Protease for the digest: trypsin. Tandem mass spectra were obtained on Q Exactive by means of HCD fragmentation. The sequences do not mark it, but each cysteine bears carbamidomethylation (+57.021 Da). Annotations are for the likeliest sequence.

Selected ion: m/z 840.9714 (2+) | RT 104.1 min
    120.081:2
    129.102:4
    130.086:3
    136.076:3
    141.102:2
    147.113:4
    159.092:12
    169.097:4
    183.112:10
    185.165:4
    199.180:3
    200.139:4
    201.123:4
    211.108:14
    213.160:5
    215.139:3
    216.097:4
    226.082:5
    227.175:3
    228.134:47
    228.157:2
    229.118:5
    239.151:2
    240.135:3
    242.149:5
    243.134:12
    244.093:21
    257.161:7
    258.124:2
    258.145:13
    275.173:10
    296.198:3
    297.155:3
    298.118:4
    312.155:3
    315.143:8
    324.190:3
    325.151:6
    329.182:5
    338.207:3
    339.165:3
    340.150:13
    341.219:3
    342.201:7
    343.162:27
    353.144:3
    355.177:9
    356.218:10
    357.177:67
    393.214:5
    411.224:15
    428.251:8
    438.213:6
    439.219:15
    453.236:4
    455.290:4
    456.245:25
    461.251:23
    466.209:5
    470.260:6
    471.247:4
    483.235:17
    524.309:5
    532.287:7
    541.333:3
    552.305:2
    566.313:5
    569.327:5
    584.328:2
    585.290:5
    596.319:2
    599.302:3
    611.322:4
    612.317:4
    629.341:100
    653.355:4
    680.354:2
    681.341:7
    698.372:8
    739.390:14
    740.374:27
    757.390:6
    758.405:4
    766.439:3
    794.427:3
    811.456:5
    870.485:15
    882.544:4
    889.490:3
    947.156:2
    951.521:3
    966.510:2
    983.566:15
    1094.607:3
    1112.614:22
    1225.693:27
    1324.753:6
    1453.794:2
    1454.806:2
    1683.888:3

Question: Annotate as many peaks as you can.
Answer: 629.34: y5; 357.18: b3; 228.13: b2; 740.37: y6-NH3; 1225.69: y10; 343.16: internal NEV; 456.25: b4; 461.25: y3; 1112.61: y9; 244.09: internal NE; 483.24: internal QPAW; 870.49: y7; 439.22: b4-NH3; 983.57: y8; 211.11: b2-NH3; 258.15: y2-NH3; 340.15: b3-NH3; 159.09: W immonium; 243.13: internal IE; 356.22: internal IEL; 275.17: y2; 355.18: internal PAW; 698.37: b6; 428.25: a4; 315.14: internal WQ; 681.34: b6-NH3; 257.16: y2-H2O; 342.20: internal EVI; 532.29: y4; 325.15: internal NEV-H2O; 1324.75: y11; 242.15: internal LQ; 229.12: internal EV; 329.18: a3; 226.08: internal NE-H2O; 213.16: internal VI; 811.46: b7; 569.33: b5; 129.10: y1-H2O; 201.12: internal EV-CO; 612.32: y5-NH3; 200.14: a2; 169.10: internal PA; 185.17: internal VI-CO; 147.11: y1; 455.29: internal VIEL; 471.25: internal EVIE; 216.10: internal NE-CO; 339.17: b3-H2O; 130.09: y1-NH3; 215.14: internal IE-CO; 227.18: internal LL; 324.19: internal EVI-H2O; 297.16: internal QPA; 794.43: b7-NH3; 1094.61: y9-H2O; 541.33: a5; 199.18: internal LL-CO; 338.21: internal IEL-H2O; 680.35: b6-H2O; 1454.81: y12 M+1; 1453.79: y12; 258.12: internal AW; 141.10: internal PA-CO; 552.31: b5-NH3

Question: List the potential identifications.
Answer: LNEVIELLQPAWQK (confident)

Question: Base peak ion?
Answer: The peak at m/z 629.341 is assigned to y5, which represents the last 5 residues (PAWQK), charge 1+.

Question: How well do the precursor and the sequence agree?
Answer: Theoretical m/z = 840.9696, thus error = +2.1 ppm.